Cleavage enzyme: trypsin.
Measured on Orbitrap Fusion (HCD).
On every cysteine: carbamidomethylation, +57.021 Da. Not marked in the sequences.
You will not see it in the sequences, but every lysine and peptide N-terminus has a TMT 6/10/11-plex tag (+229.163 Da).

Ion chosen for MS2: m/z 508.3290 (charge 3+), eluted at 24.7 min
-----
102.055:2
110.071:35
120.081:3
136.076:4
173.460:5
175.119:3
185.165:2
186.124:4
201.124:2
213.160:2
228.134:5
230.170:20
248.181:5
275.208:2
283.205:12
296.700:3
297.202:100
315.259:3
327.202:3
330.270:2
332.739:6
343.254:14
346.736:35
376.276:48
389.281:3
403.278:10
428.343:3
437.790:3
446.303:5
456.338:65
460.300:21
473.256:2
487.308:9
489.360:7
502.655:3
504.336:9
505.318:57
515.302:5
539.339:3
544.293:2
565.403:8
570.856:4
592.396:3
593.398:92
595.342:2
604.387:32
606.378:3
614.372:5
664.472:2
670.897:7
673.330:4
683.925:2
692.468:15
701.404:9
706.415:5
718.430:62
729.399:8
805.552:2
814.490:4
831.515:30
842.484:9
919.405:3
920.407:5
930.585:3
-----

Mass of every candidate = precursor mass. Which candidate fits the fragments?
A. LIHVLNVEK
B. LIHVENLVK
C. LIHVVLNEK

Choice A, LIHVLNVEK.

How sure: 0.99
Peaks accounted for: imm E (102.055) | imm H (110.071) | internal-VL-CO (185.165) | internal-VL (213.160) | internal-LN (228.134) | intact tag (230.170) | b3^2+ (297.202) | a1 (315.259) | internal-VLN (327.202) | b1 (343.254) | b4^2+ (346.736) | y1 (376.276) | b5^2+ (403.278) | a2 (428.343) | b2 (456.338) | b6^2+ (460.300) | y2-H2O (487.308) | prec-NH3^3+ (502.655) | y2 (505.318) | a3 (565.403) | b3 (593.398) | y3 (604.387) | a4 (664.472) | b4 (692.468) | y4-NH3 (701.404) | y4 (718.430) | b5 (805.552) | y5-NH3 (814.490) | y5 (831.515) | y6 (930.585)